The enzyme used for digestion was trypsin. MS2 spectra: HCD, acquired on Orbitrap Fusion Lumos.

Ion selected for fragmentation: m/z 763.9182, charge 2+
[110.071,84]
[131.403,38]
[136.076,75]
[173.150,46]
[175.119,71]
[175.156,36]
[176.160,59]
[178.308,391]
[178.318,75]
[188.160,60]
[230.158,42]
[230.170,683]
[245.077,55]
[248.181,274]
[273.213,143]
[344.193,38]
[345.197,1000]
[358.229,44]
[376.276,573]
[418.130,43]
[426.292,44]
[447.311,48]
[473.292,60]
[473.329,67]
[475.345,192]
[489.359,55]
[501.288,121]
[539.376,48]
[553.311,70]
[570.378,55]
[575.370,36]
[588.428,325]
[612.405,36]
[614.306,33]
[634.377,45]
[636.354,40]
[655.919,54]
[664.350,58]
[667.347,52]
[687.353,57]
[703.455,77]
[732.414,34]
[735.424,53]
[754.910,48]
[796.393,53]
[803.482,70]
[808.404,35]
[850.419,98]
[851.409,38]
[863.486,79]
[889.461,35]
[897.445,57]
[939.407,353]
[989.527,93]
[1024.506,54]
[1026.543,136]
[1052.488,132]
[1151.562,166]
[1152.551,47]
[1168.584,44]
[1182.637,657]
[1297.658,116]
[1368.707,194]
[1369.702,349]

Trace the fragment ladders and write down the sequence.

The precursor is at m/z 763.9182, its charge is 2+, and its neutral mass is 1525.822 Da.

y series, C-terminal residue first, counted from water plus a proton (19.018):
y1 376.276: +357.258 = K(+229.16)
y2 475.345: +99.069 = V
y3 588.428: +113.083 = L/I
y4 703.455: +115.027 = D
y5 863.486: +160.031 = C(+57.02)
y6 1026.543: +163.057 = Y
y? 1182.637: +156.094 = a gap that could be R, or G + V
Between the last y ion and the whole peptide (MH+): 344.19 = a mass that would fit D, after taking off the terminal +229.16

The b series is read from the N-terminus and starts from a proton (1.007):
b1 345.197: +344.190 = a mass that would fit D, after taking off the terminal +229.16
b? 501.288: +156.091 = a gap that could be R, or G + V
b? 664.350: +163.062 = Y
b? 939.407: +275.057 = a gap that could be C(+57.02) + D
b? 1052.488: +113.081 = L/I
b? 1151.562: +99.074 = V
Gap from the last b ion to MH+ - H2O: 357.26 = K(+229.16)

The steps fix [344.190 Da][156.091 Da]YC[+57.0215]DLVK[+229.1629], where a mass stands for residues that they leave open. L is written for L/I.

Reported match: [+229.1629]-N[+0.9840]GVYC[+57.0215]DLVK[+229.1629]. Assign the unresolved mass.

[+229.1629]-N[+0.9840] accounts for the 344.190 gap (calc. 344.190).
GV accounts for the 156.091 gap (calc. 156.090).
Whole peptide: calculated 1525.822 Da, measured 1525.822.

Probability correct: 0.99
Ions assigned: 376.276 (y1); 475.345 (y2); 588.428 (y3); 703.455 (y4); 863.486 (y5); 1026.543 (y6); 1182.637 (y8); 345.197 (b1); 501.288 (b3); 664.350 (b4); 939.407 (b6); 1052.488 (b7); 1151.562 (b8); 473.292 (a3); 636.354 (a4); 754.910 (precursor-H2O²⁺); 136.076 (immonium Y); 230.170 (intact tag)